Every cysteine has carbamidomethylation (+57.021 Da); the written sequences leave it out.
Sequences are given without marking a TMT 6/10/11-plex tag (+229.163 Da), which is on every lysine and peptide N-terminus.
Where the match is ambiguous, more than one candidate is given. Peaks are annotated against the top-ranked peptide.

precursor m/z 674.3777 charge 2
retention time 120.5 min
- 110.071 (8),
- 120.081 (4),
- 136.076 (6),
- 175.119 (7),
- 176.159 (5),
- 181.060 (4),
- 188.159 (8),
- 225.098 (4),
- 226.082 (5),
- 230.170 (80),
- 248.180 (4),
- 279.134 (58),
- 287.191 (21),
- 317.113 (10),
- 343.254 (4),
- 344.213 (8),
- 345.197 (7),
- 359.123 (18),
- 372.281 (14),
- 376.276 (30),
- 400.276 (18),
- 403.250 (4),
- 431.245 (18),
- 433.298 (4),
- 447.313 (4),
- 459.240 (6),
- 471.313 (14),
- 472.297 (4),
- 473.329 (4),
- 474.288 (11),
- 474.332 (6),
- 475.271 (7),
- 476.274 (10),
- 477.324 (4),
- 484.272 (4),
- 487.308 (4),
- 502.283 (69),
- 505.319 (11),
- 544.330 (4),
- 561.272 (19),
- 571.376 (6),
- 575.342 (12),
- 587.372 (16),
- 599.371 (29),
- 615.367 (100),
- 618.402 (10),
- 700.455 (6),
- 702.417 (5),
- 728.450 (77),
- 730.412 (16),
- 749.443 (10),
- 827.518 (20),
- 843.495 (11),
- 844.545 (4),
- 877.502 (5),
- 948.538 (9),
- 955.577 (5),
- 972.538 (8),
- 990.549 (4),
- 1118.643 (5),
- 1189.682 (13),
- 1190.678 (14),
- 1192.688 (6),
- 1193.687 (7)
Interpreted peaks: y(2) at 279.134 | b(1) at 344.213 | b(2) at 431.245 | b(3) at 502.283 | b(4) at 615.367 | b(5) at 728.450 | b(6) at 827.518 | b(7) at 955.577 | b(3)-H2O at 484.272 | a(2) at 403.250 | a(3) at 474.288 | a(4) at 587.372 | a(5) at 700.455 | imm. Y at 136.076 | whole tag at 230.170
ID: NSAILVQNPY
Confidence in the match: 0.99
Other contenders: none in contention
Modifications: only the fixed ones | Calculated monoisotopic mass: 1346.7397 Da | Error: +0.8 ppm | Bonds covered: 8 of 9 | Peptide ends: one end was not made by the enzyme | Order not fixed by the main ion series: P9-Y10

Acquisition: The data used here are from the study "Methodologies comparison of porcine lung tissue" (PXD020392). Sampled organism(s): Sus scrofa domesticus. Lung proteins extracted by boiling in SDS/NP-40 lysis buffer, BCA and in-gel quantitation, TMT 11-plex labelling, peptide fractionation, Orbitrap LC-MS with MS2, SPS-MS3 or RTS-MS3 acquisition. The sample: material: lung tissue; tmt mix: control and hydrogen sulfide inhalation lung samples; fraction: fraction 4. Cleaved with trypsin. How were the spectra acquired? On Orbitrap Fusion Lumos, using HCD.